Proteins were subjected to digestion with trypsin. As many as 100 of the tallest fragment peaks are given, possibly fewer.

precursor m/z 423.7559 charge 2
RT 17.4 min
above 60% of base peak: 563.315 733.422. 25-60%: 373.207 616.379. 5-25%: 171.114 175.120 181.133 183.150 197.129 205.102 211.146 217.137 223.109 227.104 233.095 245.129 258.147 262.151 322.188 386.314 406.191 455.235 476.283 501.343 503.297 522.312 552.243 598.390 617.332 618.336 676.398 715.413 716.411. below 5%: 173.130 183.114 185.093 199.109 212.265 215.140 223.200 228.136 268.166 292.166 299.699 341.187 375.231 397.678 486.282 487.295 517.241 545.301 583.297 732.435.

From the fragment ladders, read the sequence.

The precursor m/z of 423.7559 at charge 2+ translates to a neutral mass of 845.497 Da.

y ions in order from the C-terminus, measured from water plus a proton (19.018):
y1 175.120: +156.102 = R
y2 262.151: +87.031 = S
y3 375.231: +113.080 = L/I
y4 476.283: +101.052 = T
y5 563.315: +87.032 = S
y6 676.398: +113.083 = L/I
y7 733.422: +57.024 = G
Intact peptide (MH+) less the final y ion: 113.08 = L/I

We match the spectrum to IGLSTISR, calculated mass 845.497 Da. These steps cannot tell L from I.

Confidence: 99%
Matched peaks:
175.120  y1
262.151  y2
375.231  y3
476.283  y4
563.315  y5
676.398  y6
733.422  y7
171.114  b2
545.301  y5-H2O
715.413  y7-H2O
197.129  int(TI-H2O)
215.140  int(TI)
258.147  int(GLS)